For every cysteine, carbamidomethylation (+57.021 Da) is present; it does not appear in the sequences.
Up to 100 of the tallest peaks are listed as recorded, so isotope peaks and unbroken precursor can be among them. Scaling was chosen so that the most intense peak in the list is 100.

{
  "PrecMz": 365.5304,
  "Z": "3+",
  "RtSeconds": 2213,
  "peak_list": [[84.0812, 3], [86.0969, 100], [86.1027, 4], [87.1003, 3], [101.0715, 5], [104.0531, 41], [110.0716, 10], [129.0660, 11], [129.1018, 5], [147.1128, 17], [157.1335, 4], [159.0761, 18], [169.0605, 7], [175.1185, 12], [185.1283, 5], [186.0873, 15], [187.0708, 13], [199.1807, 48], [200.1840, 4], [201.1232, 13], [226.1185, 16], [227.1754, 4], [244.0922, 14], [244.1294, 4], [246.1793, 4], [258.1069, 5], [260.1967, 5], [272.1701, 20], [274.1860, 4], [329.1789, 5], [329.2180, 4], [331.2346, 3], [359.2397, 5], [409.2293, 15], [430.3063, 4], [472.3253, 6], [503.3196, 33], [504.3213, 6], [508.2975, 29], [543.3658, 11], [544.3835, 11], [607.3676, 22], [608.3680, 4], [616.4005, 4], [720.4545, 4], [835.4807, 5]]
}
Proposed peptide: MGADIVVHPR
Assignment confidence: 99%
Modifications: none
Elemental formula: C47H79N15O13S
Monoisotopic mass: 1093.5702 Da
Intensity explained: 56%
From protein: UDP-N-acetylglucosamine 1-carboxyvinyltransferase (murA, A0ACD4B1I0)
Location: 363-372
Order taken from the database: M1-A3
What each peak is: 86.10 imm. L/I | 87.10 imm. L/I isotope | 101.07 internal GA-CO | 104.05 imm. M | 110.07 imm. H | 129.07 internal GA | 159.08 internal AD-CO | 175.12 y1 | 187.07 internal AD | 244.09 internal GAD | 272.17 y2 | 409.23 y3 | 508.30 y4 | 607.37 y5 | 608.37 y5 isotope | 720.45 y6 | 835.48 y7

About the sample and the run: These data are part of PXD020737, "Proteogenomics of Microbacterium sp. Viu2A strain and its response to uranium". Sample: Microbacterium sp. Sample details: strain: Viu2A. Cleaved with trypsin. The measurements were made on Q Exactive HF.